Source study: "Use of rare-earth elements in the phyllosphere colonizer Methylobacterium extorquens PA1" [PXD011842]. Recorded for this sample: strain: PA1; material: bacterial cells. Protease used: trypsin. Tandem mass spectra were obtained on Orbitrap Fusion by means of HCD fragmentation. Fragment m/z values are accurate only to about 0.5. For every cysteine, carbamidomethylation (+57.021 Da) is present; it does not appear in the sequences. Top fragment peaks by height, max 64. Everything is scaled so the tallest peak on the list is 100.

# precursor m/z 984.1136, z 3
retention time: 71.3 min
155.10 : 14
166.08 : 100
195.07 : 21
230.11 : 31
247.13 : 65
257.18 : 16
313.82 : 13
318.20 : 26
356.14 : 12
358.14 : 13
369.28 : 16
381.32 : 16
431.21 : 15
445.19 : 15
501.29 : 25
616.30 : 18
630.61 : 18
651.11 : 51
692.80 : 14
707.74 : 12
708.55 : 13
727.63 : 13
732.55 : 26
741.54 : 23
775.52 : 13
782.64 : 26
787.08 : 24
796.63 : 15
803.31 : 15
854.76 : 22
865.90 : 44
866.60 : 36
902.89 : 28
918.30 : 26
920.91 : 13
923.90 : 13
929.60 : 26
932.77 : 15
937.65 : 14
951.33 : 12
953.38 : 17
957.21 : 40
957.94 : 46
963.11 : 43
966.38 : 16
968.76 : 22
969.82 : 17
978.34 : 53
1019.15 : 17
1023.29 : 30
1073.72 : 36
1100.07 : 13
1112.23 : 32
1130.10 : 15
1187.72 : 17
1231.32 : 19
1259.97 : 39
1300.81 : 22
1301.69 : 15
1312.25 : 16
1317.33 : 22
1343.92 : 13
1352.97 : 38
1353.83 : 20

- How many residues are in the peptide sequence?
  27 amino acid residues.

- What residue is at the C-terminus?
  Lysine [K].

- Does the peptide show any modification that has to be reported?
  Yes. Modification(s): oxidation on M2.

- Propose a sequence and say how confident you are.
  VM(+15.99)ADGSDLTDAQPAFDPQTHEPMVSFK 99%

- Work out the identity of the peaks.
  * 381.32 = y3
* 1300.81 = y11
* 651.11 = y11^2+
* 865.90 = y15^2+
* 1023.29 = y18^2+
* 1073.72 = y19^2+
* 1130.10 = y20^2+
* 1187.72 = y21^2+
* 1231.32 = y22^2+
* 1259.97 = y23^2+
* 1317.33 = y24^2+
* 1352.97 = y25^2+
* 951.33 = y26^3+
* 247.13 = b2
* 318.20 = b3
* 708.55 = y6 or y12^2+
* 978.34 = prec-H2O^3+
* 1301.69 = y11 isotope

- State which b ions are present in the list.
  b2 and b3.